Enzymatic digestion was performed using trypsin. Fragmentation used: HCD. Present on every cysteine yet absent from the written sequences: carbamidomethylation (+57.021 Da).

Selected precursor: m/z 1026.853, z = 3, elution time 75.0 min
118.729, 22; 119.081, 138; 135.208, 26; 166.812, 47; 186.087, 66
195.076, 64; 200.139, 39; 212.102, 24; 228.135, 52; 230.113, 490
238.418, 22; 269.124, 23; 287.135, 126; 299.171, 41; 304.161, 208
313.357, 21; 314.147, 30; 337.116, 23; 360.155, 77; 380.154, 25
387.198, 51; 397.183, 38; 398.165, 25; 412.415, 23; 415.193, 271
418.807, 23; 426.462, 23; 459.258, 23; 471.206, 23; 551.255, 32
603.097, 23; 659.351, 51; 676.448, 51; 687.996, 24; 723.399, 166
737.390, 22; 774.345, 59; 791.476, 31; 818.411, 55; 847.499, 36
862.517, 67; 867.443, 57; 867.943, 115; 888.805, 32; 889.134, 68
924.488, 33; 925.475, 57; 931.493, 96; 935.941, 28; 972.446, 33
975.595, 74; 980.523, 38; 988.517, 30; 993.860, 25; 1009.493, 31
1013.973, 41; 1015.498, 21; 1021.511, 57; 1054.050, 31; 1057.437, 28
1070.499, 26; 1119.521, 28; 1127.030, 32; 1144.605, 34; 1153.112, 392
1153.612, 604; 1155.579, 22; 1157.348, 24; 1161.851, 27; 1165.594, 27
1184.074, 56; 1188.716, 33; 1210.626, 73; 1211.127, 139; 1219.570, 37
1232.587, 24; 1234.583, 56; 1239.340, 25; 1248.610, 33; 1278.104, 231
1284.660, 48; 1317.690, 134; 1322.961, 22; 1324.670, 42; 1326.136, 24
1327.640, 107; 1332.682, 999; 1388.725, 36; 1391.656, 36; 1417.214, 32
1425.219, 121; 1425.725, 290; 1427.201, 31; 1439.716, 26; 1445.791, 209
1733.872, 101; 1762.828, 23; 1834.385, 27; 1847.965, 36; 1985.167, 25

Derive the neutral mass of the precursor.
3077.537 Da, calculated as (m/z − 1.00728) × 3.

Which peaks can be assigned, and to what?
676.448 y5, 791.476 y6 +D, 862.517 y7 +A, 975.595 y8 +I, 1188.716 y10 +NV, 1445.791 y12 +PC, 723.399 y12++, 1733.872 y15 +GCA, 867.443 y15++, 980.523 y17++ +LI, 1054.050 y18++ +F, 1153.112 y20++ +PT, 1210.626 y21++ +D, 1332.682 y23++ +PF, 1425.219 y25++ +GQ, 230.113 b2 +TQ, 287.135 b3 +G, 415.193 b4 +Q, 774.345 b7 +PFD, 972.446 b9 +PT, 1119.521 b10 +F, 1232.587 b11 +L, 1144.605 y20-NH3++, 212.102 b2-H2O, 269.124 b3-H2O, 397.183 b4-H2O, 398.165 b4-NH3, 387.198 a4, 186.087 int QG, 314.147 int QGQ, 360.155 int PFD, 459.258 int PTFL, 867.943 y15++ iso1, 1153.612 y20++ iso1, 1211.127 y21++ iso1, 1425.725 y25++ iso1

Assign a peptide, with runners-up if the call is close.
TQGQPFDPTFLIGCAPCNVIADILFRK
ID confidence: firm, 99%
Other possibilities: none close

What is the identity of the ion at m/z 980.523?
Peak m/z 980.523 -> y17++: the last 17 residues (LIGCAPCNVIADILFRK), charge 2+.

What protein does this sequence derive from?
Cytochrome P450 2E1 (CYP2E1, P05181), residues 161 to 187.

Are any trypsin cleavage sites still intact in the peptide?
Yes, 1: after R26.